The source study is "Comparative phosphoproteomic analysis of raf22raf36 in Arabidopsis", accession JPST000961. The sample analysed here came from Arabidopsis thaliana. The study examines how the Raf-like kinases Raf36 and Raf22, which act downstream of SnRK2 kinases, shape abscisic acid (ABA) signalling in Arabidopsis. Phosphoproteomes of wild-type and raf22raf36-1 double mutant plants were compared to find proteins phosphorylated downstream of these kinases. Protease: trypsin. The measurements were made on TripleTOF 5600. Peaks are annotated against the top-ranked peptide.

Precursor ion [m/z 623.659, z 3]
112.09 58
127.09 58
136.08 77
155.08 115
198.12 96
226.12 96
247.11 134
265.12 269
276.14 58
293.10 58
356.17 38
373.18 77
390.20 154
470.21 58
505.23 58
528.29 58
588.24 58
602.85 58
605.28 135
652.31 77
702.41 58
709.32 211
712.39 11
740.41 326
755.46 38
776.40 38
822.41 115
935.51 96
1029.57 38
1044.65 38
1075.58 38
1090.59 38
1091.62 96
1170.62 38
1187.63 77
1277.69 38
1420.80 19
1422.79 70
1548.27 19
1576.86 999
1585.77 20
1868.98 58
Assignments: y3 +NTR (390.20), y4 +D (505.23), y5 +F (652.31), y6 +G (709.32), y7 +I (822.41), y8 +I (935.51), y10^2+ +IR (602.85), y12 +AF (1422.79), y13^2+ +G (740.41), y14 +P (1576.86), y3-NH3 (373.18), y10-NH3 (1187.63), b9-H2O (1029.57), a2 (265.12), internal-PG-CO (127.09), internal-PG (155.08), internal-PGA (226.12), internal-GAF (276.14), imm. R-NH3 (112.09)
Candidate: EYPGAFIRIIGFDNTR
Confidence: 0.99
Matched intensity: 70%
Order not shown by the fragments: E1-Y2, A5-F6, I7-R8, N14-R16